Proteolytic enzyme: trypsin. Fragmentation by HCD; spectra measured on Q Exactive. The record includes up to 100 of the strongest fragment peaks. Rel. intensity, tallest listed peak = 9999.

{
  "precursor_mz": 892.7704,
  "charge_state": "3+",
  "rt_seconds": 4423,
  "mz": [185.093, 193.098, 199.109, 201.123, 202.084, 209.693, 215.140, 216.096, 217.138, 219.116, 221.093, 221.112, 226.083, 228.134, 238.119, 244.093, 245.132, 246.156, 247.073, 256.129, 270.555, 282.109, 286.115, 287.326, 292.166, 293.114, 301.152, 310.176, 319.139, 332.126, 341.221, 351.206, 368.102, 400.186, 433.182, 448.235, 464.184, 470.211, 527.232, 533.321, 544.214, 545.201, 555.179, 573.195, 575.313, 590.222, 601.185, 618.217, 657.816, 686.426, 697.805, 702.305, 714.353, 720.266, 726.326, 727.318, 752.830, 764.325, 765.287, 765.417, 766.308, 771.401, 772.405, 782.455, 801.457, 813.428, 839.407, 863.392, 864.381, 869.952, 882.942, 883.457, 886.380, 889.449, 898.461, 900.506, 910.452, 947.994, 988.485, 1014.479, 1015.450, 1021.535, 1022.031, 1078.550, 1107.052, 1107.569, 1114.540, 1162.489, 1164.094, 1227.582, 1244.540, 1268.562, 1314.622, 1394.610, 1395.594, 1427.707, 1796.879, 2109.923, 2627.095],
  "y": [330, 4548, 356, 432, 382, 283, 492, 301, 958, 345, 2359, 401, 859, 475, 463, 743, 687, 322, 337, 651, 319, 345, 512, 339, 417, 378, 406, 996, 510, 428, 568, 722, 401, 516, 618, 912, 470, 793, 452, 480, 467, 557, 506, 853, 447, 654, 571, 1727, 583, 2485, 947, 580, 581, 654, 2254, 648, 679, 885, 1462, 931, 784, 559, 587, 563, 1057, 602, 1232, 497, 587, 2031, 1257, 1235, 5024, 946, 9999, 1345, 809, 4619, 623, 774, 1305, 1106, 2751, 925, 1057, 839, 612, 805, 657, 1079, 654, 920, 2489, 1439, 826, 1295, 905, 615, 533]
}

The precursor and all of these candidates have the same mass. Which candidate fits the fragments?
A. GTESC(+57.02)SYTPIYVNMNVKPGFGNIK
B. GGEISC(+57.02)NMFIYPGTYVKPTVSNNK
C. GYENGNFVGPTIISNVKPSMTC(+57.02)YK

Selected: C, GYENGNFVGPTIISNVKPSMTC(+57.02)YK. Per candidate, the matched b and y ions number 0 for A, 2 for B and 19 for C.

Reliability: 99%
Annotation: 898.461 [y(16)++], 886.380 [y(7)], 947.994 [y(17)++], 193.098 [a(2)], 1314.622 [y(11)], 221.093 [b(2)], 869.952 [y(15)++], 618.217 [b(6)-NH3], 765.287 [b(7)-NH3], 1427.707 [y(12)], 1021.535 [y(18)++], 1227.582 [y(10)], 1107.052 [y(20)++], 310.176 [y(2)], 889.449 [y(16)-H2O++], 1078.550 [y(19)++], 226.083 [internal EN-H2O], 470.211 [y(3)], 1014.479 [y(8)], 244.093 [internal EN], 1164.094 [y(21)++], 256.129 [internal GPT], 433.182 [internal NGNF], 657.816 [y(11)++], 714.353 [y(12)++], 702.305 [y(5)], 286.115 [internal NGN], 319.139 [internal GNF], 215.140 [internal TI], 464.184 [b(4)], 238.119 [internal GPT-H2O], 201.123 [internal IS], 332.126 [b(3)-H2O], 292.166 [y(2)-H2O], 301.152 [internal SNV], 202.084 [internal SN], 293.114 [internal YE], 199.109 [internal PT], 185.093 [internal PS]